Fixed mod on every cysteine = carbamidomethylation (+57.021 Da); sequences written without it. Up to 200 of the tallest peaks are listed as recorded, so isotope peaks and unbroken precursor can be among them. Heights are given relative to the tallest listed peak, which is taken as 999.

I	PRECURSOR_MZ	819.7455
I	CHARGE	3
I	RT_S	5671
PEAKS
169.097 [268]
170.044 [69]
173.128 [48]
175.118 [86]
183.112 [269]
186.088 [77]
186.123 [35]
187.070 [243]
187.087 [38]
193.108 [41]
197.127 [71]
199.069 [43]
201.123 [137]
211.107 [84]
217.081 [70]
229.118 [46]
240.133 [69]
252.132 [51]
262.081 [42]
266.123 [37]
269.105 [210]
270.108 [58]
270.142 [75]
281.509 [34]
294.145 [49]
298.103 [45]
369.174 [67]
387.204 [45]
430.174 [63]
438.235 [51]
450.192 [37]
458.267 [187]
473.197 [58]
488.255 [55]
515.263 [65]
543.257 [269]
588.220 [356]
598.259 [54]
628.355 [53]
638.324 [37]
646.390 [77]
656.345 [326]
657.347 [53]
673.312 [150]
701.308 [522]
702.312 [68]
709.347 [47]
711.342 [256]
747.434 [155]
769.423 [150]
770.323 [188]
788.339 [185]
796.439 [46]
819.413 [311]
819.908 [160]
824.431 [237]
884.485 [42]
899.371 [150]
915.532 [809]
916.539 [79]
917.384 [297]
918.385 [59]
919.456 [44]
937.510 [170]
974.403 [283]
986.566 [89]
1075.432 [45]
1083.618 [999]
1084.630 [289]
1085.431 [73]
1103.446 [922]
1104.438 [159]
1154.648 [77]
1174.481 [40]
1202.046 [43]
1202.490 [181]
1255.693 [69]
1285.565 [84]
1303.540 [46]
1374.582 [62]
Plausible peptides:
#1 HMGFDISEGEVTAPAPATCLILK (near certain)
PTMs: only the fixed ones
Chemical formula: C108H173N27O34S2
Monoisotopic mass: 2456.2080 Da
Precursor mass error: +2.7 ppm
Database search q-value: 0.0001
Neutral mass: 2456.215 Da
Order not fixed by the main ion series: H1-M2, G3-F4, P16-A17, C19-K23
Peak labels: int. AP 169.10; int. IS-CO 173.13; int. IS-H2O 183.11; int. EG 187.07; int. SE-H2O 199.07; int. IS 201.12; int. SE 217.08; int. DI 229.12; int. APA 240.13; int. TAP-H2O 252.13; b2 269.11; b2 M+1 270.11; int. TAP 270.14; int. CLI 387.20; int. PATC 430.17; int. PAPAT 438.24; b8-H2O^2+ 450.19; y8^2+ 458.27; b4 473.20; int. TCLI 488.26; int. PATCL 543.26; b5 588.22; int. PAPATC 598.26; y12^2+ 628.36; y5 646.39; int. PATCLI 656.35; int. PATCLI M+1 657.35; a6 673.31; b6 701.31; b6 M+1 702.31; y6 747.43; b7-H2O 770.32; b7 788.34; b8-H2O 899.37; y8 915.53; y8 M+1 916.54; b8 917.38; b8 M+1 918.39; b9 974.40; y9 986.57; y10 1083.62; y10 M+1 1084.63; b10-H2O 1085.43; b10 1103.45; y11 1154.65; b11 1202.49; y12 1255.69; b12-H2O 1285.57; b12 1303.54; b13 1374.58

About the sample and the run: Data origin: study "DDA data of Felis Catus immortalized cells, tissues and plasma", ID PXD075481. Sample origin: Felis catus. Experimental condition: material: brain tissue; health: healthy. Protease: trypsin. MS instrument: Q Exactive HF | fragmentation: HCD.